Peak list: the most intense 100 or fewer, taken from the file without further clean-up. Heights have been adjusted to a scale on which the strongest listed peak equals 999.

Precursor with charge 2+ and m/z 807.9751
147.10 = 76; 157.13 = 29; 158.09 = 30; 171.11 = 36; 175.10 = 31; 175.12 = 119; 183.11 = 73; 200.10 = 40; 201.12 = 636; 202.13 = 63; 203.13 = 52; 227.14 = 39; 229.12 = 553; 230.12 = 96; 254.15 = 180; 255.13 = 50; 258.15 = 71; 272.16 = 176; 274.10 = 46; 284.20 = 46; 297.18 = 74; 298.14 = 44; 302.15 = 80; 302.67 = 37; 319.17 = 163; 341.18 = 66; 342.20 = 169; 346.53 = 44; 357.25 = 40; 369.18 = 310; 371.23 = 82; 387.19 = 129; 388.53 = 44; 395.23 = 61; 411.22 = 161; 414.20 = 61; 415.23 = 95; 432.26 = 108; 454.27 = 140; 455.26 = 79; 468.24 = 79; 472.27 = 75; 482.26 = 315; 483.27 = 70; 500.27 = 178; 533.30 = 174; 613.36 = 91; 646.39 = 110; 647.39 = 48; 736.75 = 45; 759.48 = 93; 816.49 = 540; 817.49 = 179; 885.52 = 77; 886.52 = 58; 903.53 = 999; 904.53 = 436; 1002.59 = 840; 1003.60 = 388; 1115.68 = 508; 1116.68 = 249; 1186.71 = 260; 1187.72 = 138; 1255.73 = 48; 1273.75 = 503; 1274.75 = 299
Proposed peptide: DLISALVSGLLTIGSR
Match probability: 99%
Modified residues: none
Monoisotopic mass: 1613.9352 Da
Cleavages seen: 13 of 15
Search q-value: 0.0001
Species: Madurella mycetomatis
Measured neutral mass: 1613.936 Da
Annotation: y1 (175.12); y3 (319.17); y4 (432.26); y5 (533.30); y6 (646.39); y7 (759.48); y8 (816.49); y9 (903.53); y10 (1002.59); y11 (1115.68); y12 (1186.71); y13 (1273.75); b2 (229.12); b3 (342.20); b5 (500.27); b6 (613.36); y1-NH3 (158.09); y3-NH3 (302.15); y4-NH3 (415.23); y9-H2O (885.52); y13-H2O (1255.73); b4-H2O (411.22); b5-H2O (482.26); a2 (201.12); a5 (472.27); internal GL (171.11); internal ISA-H2O (254.15); internal SGL (258.15); internal ISA (272.16); internal ALV (284.20); internal SALV (371.23); a2 isotope (202.13); b2 isotope (230.12); y6 isotope (647.39); y8 isotope (817.49); y9-H2O isotope (886.52); y9 isotope (904.53); y10 isotope (1003.60); y11 isotope (1116.68); y13 isotope (1274.75)

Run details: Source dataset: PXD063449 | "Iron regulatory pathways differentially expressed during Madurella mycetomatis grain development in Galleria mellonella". Sample organism: Madurella mycetomatis. Recorded for this sample: strain: MM55; material: mycelia; treatment: iron limitation; time: 7 days; medium: iron-deplete yeast nitrogen base with glucose and glutamine, pH 6.5; extract: SDS lysate, FASP tryptic digest. Proteolysis was carried out with trypsin. Acquired on Q Exactive with HCD.